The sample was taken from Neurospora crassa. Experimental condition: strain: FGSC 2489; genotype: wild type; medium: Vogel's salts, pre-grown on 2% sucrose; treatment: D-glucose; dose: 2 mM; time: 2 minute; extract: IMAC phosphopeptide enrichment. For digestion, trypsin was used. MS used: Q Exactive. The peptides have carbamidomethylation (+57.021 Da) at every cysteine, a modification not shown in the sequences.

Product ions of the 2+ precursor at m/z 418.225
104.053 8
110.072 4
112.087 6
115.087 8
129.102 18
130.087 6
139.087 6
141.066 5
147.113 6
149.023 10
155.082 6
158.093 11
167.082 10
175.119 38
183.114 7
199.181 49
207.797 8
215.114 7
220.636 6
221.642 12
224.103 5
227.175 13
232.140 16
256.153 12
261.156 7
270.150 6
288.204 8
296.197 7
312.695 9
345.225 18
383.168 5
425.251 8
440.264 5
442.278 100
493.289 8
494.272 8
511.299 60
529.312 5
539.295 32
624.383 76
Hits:
  ILS[Phospho]PGIR (confidence 0.70)
  LLS[Phospho]PGLR (confidence 0.25)
Precursor neutral mass: 834.435 Da
Peak identities for the first candidate:
104.053 8 unknown
110.072 4 unknown
112.087 6 immonium R-NH3
115.087 8 unknown
129.102 18 unknown
130.087 6 unknown
139.087 6 unknown
141.066 5 unknown
147.113 6 unknown
149.023 10 unknown
155.082 6 internal PG
158.093 11 y1-NH3
167.082 10 unknown
175.119 38 y1
183.114 7 unknown
199.181 49 a2
207.797 8 unknown
215.114 7 unknown
220.636 6 unknown
221.642 12 y4++
224.103 5 unknown
227.175 13 b2
232.140 16 unknown
256.153 12 y5-H3PO4++
261.156 7 unknown
270.150 6 unknown
288.204 8 y2
296.197 7 b3-H3PO4
312.695 9 y6-H3PO4++
345.225 18 y3
383.168 5 unknown
425.251 8 y4-NH3
440.264 5 unknown
442.278 100 y4
493.289 8 unknown
494.272 8 unknown
511.299 60 y5-H3PO4
529.312 5 unknown
539.295 32 unknown
624.383 76 y6-H3PO4